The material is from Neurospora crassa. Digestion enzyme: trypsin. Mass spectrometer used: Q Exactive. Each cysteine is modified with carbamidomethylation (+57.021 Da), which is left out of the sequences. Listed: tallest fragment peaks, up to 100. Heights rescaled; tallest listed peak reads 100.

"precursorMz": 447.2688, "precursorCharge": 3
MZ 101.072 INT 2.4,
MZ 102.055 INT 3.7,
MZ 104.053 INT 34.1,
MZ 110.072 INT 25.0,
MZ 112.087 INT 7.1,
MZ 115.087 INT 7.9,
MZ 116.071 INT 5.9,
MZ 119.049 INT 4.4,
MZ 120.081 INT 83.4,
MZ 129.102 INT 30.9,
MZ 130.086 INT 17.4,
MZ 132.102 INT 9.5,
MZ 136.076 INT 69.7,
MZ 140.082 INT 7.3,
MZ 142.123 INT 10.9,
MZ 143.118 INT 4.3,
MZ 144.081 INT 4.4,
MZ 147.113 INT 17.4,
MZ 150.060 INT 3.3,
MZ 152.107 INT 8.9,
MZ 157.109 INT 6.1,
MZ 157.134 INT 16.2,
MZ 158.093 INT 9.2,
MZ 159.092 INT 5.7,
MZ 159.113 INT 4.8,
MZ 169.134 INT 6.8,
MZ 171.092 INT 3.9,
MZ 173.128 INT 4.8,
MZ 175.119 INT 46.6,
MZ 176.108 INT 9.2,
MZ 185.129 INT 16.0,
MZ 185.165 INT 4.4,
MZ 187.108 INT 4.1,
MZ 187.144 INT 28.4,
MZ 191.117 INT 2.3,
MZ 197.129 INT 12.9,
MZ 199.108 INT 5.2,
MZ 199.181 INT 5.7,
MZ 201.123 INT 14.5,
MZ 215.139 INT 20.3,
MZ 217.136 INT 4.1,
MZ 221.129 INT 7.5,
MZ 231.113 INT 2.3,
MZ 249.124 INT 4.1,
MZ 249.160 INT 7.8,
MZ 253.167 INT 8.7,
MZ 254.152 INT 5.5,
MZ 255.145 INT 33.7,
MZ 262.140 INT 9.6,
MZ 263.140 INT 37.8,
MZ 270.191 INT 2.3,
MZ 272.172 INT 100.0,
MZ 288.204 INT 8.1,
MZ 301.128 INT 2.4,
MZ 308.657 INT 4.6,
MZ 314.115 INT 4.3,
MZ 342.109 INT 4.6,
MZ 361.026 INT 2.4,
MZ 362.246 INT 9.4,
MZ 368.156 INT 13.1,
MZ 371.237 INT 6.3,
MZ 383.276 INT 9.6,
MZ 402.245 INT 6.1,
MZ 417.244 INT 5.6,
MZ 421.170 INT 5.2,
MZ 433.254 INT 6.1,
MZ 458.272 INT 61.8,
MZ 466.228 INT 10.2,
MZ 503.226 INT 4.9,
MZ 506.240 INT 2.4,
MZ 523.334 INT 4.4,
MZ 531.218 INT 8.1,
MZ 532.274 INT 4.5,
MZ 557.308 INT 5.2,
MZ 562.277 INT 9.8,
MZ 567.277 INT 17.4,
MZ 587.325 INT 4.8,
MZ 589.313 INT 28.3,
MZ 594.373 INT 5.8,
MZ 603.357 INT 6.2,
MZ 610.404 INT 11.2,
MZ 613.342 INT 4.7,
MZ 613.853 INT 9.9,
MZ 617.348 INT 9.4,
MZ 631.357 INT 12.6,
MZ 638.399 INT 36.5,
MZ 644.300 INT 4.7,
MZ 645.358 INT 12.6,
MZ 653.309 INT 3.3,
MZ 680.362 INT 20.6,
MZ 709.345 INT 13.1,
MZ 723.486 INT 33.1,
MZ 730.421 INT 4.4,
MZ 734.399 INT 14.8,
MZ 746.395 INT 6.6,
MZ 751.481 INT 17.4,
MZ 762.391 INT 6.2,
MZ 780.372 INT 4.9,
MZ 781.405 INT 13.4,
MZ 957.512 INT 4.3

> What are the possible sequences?
  ILRPTGLMSVPR: 0.99

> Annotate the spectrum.
104.053: imm(M) | 112.087: imm(R-NH3) | 157.109: y(1)-H2O | 158.093: y(1)-NH3 | 175.119: y(1) | 199.181: a(2) | 221.129: y(4)-NH3²⁺ | 255.145: y(2)-NH3 | 272.172: y(2) | 371.237: y(3) | 383.276: b(3) | 433.254: b(8)-NH3²⁺ | 458.272: y(4) | 557.308: y(10)²⁺ | 589.313: y(5) | 610.404: a(6) | 613.853: y(11)²⁺ | 638.399: b(6) | 723.486: a(7) | 751.481: b(7) | 957.512: y(9)

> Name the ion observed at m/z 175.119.
Peak m/z 175.119 -> y(1): the last residue (R), charge 1+.

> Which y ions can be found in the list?
y1, y2, y3, y4, y5, y9, y10 and y11.

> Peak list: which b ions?
b3, b6 and b7.